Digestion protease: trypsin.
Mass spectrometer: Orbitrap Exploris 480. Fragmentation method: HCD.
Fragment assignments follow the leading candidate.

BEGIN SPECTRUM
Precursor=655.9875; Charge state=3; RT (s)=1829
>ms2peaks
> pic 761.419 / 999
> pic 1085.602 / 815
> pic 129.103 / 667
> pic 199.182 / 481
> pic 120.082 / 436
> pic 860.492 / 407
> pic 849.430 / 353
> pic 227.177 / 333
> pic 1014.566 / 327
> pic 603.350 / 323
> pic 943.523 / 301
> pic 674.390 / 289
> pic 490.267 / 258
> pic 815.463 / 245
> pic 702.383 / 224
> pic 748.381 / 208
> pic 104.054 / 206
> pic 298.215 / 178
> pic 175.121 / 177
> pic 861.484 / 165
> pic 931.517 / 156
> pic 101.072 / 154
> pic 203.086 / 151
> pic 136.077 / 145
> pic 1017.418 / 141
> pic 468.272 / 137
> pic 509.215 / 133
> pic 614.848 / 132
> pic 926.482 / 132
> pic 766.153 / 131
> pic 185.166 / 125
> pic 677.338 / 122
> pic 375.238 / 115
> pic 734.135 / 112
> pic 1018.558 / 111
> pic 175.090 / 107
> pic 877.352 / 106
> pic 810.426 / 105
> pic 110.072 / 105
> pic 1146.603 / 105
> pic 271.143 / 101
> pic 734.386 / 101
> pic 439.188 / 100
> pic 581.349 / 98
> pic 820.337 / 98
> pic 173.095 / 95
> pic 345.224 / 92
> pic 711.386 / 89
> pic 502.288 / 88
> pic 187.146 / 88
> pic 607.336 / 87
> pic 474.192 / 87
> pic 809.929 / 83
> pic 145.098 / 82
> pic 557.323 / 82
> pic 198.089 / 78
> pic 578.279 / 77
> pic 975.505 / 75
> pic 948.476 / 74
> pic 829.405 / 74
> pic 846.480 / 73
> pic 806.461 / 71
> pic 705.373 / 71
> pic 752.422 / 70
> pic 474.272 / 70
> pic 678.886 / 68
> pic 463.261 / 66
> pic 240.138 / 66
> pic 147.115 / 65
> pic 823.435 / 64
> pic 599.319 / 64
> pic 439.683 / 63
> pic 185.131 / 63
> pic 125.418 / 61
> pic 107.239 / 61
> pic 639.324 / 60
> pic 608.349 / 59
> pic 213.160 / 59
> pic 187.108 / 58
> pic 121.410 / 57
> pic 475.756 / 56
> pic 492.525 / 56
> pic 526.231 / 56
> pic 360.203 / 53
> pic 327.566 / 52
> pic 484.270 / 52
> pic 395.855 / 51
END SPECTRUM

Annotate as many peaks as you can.
175.121: y1 +R, 375.238: y3 +TV, 490.267: y4 +D, 603.350: y5 +I, 674.390: y6 +A, 761.419: y7 +S, 860.492: y8 +V, 931.517: y9 +A, 1018.558: y10 +S, 1146.603: y12 +GA, 203.086: b2 +MA, 820.337: b8, 877.352: b9 +G, 474.192: b5-H2O, 1017.418: b11-H2O, 175.090: a2, 101.072: immonium Q, 104.054: immonium M

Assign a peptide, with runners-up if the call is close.
MAMSAEQAGASAVSAIDTVR (99%)
Further peaks fit a co-eluting peptide: LIAAQLDLEGIR (2+, m/z 656.39): 227.177: b2, 298.215: b3, 345.224: y3, 474.272: y4, 702.383: y6, 815.463: y7, 943.523: y8, 1014.566: y9, 1085.602: y10